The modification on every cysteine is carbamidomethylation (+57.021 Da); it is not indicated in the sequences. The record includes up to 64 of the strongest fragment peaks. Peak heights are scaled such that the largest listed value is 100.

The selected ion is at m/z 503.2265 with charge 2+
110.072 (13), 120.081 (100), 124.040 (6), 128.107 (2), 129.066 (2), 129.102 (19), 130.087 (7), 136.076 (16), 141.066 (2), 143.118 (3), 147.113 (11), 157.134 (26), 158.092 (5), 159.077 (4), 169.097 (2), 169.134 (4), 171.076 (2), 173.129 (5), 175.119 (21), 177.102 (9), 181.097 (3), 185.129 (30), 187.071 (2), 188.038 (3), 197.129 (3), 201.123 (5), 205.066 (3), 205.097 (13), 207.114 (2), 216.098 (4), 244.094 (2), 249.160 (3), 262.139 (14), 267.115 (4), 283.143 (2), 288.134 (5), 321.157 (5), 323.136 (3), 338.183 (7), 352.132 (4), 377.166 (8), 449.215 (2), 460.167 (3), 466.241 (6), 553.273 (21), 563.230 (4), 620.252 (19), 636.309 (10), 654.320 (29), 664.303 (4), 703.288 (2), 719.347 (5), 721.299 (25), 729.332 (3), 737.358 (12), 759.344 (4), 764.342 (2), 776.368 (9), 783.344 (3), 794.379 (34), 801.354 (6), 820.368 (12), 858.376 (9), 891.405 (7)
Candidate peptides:
- FGM(ox)TSQYR - near certain
Molecular formula: C43H64N12O14S | Monoisotopic mass: 1004.4386 Da | Error: -0.1 ppm | Intensity explained: 53% | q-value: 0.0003 | Residues the ladder does not order: none
Peak labels: 120.081 (immonium F), 136.076 (immonium Y), 158.092 (y1-17), 175.119 (y1), 177.102 (a2), 205.066 (int GM(ox)), 205.097 (b2), 216.098 (int SQ), 288.134 (b3-64), 321.157 (y2-17), 338.183 (y2), 352.132 (b3), 449.215 (y3-17), 466.241 (y3), 553.273 (y4), 636.309 (y5-18), 654.320 (y5), 737.358 (y6-64), 783.344 (y6-18), 794.379 (y7-64), 801.354 (y6), 858.376 (y7)

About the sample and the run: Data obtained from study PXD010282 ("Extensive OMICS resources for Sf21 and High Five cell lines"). Organisms in this study: Spodoptera frugiperda and Trichoplusia ni. Sample details: strain: Sf21; material: cells; extract: tryptic peptides, high pH reversed-phase prefractionated; method: MaxQuant Andromeda peak list, HCD FTMS. The protease here was trypsin. These are deconvoluted peaks, so an ion of higher charge, the precursor included, can appear at its 1+ m/z.